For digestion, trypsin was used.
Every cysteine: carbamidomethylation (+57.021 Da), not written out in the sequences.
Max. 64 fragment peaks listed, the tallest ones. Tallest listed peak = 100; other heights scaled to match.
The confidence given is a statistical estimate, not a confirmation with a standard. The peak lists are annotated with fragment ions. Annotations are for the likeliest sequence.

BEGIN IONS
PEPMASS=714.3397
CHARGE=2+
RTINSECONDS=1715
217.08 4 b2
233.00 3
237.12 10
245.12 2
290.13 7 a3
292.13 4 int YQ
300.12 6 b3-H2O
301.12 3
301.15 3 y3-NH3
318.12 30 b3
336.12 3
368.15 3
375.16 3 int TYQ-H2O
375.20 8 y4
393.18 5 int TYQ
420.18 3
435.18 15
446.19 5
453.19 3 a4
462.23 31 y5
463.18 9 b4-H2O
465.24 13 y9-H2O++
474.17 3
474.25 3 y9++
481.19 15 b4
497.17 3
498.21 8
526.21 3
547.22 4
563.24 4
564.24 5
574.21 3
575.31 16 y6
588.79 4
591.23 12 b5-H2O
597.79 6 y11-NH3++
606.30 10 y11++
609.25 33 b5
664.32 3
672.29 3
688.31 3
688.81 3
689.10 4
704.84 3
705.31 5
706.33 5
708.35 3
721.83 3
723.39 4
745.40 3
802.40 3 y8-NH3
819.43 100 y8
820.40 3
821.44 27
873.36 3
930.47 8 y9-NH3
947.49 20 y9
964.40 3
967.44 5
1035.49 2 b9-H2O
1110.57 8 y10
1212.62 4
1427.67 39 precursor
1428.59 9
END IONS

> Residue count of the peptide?
It contains 13 residues.

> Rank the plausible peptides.
- TDTYQPFISGNGK (confidence 0.99)

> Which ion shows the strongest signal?
The peak at m/z 819.43 is assigned to y8, which represents the last 8 residues (PFISGNGK), charge 1+.